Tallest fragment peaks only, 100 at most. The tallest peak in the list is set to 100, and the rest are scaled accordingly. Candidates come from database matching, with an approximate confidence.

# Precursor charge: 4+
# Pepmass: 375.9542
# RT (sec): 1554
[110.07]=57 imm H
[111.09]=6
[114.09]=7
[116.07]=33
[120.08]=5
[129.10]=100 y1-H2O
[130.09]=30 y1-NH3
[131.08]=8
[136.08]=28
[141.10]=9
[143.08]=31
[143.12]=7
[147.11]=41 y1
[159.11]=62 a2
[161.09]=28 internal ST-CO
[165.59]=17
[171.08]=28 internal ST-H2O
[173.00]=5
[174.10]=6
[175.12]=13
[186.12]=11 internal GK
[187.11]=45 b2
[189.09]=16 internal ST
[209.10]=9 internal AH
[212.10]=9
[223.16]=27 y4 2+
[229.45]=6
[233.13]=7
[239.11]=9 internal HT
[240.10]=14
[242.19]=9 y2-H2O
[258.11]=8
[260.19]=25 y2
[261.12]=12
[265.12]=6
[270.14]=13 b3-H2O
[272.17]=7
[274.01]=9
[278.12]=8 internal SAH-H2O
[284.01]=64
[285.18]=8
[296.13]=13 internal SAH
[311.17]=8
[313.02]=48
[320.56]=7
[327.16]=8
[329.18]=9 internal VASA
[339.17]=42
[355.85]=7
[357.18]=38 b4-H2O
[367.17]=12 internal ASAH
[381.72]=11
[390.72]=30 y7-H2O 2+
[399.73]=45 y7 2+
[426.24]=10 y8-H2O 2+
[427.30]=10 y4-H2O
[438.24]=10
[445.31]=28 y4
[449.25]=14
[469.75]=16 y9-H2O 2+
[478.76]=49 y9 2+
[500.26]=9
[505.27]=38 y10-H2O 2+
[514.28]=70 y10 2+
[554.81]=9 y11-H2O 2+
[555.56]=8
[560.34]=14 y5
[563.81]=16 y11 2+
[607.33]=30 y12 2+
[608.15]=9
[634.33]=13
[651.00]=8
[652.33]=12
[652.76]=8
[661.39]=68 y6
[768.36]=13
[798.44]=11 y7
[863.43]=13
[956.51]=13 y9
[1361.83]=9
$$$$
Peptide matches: {"VSTSVASAHTDGKIK": "firm"}
Chemical formula: C63H109N19O23
Share of listed intensity explained: 64%
Backbone bonds with an ion: 11 of 14
Neutral mass: 1499.788 Da

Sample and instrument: This sample is of Homo sapiens origin. Protein digestion was performed with trypsin. Tandem mass spectra were obtained by HCD.